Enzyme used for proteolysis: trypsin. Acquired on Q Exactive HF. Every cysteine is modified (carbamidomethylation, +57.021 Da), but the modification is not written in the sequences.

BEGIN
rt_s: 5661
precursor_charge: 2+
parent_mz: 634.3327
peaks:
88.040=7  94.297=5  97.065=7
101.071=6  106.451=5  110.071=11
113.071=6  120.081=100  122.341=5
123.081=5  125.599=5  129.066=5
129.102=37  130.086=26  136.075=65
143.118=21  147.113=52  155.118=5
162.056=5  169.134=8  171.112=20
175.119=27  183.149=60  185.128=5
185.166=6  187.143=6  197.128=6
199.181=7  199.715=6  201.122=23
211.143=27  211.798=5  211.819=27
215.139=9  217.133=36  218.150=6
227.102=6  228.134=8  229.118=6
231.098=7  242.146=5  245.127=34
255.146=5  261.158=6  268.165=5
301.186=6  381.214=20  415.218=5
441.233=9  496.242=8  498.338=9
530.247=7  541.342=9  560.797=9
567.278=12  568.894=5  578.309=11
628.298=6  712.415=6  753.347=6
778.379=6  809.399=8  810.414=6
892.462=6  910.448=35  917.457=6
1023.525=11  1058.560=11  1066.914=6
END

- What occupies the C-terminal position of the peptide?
  Lysine, written K.

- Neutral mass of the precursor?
  Applying (m/z − 1.00728) × 2 yields 1266.651 Da.

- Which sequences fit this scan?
  1. FPLTEIADYAK | confident, 99%

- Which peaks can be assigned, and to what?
  y1 147.113, y2 218.150, y3 381.214, y4 496.242, y5 567.278, y7 809.399, y8 910.448, y9 1023.525, y10++ 560.797, b2 245.127, y1-H2O 129.102, y1-NH3 130.086, y2-NH3 201.122, a2 217.133, int(PL-CO) 183.149, int(IA) 185.128, int(LT-CO) 187.143, int(LT-H2O) 197.128, int(PL) 211.143, int(LT) 215.139, int(TE) 231.098, int(TEIA) 415.218, int(PLTE) 441.233, D immonium 88.040, F immonium 120.081, Y immonium 136.075, y7 isotope 810.414

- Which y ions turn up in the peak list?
  y1, y2, y3, y4, y5, y7, y8, y9 and y10.

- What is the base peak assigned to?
  At m/z 120.081 the ion is F immonium, which denotes the immonium ion of phenylalanine.